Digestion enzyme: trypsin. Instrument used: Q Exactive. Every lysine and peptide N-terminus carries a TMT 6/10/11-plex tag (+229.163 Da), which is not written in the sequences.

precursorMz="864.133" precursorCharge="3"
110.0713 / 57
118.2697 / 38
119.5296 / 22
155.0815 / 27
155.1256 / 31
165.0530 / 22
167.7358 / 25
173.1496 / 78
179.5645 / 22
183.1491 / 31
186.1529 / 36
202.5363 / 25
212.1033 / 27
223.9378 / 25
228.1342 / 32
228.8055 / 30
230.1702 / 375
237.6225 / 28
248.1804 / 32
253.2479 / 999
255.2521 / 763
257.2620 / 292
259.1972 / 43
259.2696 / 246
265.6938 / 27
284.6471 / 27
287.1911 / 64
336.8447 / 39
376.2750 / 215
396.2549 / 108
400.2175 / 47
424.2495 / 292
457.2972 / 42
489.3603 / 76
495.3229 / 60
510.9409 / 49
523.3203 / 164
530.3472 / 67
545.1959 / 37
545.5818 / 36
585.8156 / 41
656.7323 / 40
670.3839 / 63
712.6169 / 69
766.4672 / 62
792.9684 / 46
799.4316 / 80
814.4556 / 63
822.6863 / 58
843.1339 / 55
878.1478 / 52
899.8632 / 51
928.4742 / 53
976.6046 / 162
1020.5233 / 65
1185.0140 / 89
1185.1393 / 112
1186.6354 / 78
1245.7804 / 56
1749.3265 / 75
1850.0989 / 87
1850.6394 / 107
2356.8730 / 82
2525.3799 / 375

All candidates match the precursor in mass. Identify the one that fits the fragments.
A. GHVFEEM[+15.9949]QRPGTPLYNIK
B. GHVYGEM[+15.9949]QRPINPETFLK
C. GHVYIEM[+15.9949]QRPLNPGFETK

Answer: A
b and y ion matches: 11 for A, 5 for B and 4 for C.

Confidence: 98%
Fragment ions:
110.0713  immonium H
230.1702  intact tag
259.1972  a1
287.1911  b1
376.2750  y1
396.2549  a2
400.2175  b5^2+
424.2495  b2
489.3603  y2
495.3229  a3
523.3203  b3
670.3839  b4
766.4672  y4
799.4316  b5
928.4742  b6
976.6046  y6